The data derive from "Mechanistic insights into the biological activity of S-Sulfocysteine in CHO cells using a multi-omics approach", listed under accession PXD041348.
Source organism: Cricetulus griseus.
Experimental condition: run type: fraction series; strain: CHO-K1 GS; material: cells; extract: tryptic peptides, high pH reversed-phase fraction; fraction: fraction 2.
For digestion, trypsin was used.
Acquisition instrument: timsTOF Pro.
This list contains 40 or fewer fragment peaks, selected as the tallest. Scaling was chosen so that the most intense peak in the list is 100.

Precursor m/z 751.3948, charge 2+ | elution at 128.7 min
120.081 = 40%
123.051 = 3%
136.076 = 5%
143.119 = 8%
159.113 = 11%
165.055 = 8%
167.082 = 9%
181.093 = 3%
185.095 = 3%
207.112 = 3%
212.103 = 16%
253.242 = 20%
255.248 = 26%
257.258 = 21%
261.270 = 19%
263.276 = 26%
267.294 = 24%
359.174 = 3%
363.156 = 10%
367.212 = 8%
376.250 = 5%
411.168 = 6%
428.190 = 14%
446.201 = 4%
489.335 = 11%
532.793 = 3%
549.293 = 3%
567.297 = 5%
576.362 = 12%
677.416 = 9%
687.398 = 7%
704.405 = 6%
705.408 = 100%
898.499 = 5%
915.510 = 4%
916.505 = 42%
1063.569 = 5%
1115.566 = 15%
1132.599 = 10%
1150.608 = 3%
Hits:
  (+304.21)-AISEPNFSVAY	99%
Modified residues: a TMTpro tag on the N-terminus | Elemental formula: C63[13C]7H105N13[15N]2O21 | Calculated monoisotopic mass: 1500.7785 Da | Share of listed intensity explained: 51% | Measured neutral mass: 1500.775 Da | Residues the ladder does not order: P5-N6, V9-Y11
Annotated peaks: {"705.41": "b4", "916.51": "b6", "120.08": "Imm-F", "212.10": "int. PN", "576.36": "b3", "489.34": "b2", "1132.60": "b8-H2O", "677.42": "a4", "687.40": "b4-H2O", "898.50": "b6-H2O", "376.25": "b1", "1063.57": "b7", "136.08": "Imm-Y", "446.20": "int. PNFS", "1150.61": "b8"}